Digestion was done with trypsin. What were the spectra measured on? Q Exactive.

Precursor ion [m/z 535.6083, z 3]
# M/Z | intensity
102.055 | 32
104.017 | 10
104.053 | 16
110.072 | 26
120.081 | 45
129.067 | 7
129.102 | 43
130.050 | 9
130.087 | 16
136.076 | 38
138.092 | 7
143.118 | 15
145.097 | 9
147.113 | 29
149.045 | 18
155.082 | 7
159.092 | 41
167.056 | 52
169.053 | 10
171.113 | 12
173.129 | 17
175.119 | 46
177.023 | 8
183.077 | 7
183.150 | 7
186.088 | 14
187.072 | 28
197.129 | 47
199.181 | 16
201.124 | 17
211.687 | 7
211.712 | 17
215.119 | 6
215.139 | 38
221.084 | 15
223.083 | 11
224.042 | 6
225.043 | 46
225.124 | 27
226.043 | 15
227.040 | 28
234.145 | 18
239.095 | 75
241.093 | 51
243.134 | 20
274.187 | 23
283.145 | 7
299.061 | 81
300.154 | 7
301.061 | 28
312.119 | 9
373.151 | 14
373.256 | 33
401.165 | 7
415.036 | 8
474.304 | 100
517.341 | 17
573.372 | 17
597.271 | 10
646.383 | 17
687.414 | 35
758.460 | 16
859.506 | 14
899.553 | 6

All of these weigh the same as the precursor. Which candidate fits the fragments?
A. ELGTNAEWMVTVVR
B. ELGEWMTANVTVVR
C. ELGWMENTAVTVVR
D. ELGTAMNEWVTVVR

B = ELGEWMTANVTVVR. b and y ions matched to peaks: 7 for A, 10 for B, 8 for C and 7 for D.

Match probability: 0.99
Peak labels: y1 175.12, y2 274.19, y3 373.26, y4 474.30, y5 573.37, y6 687.41, y7 758.46, y8 859.51, b2 243.13, b3 300.15, b2-18 225.12, b5-18 597.27, a1 102.06, a2 215.14, internal GEW 373.15, immonium M 104.05, immonium W 159.09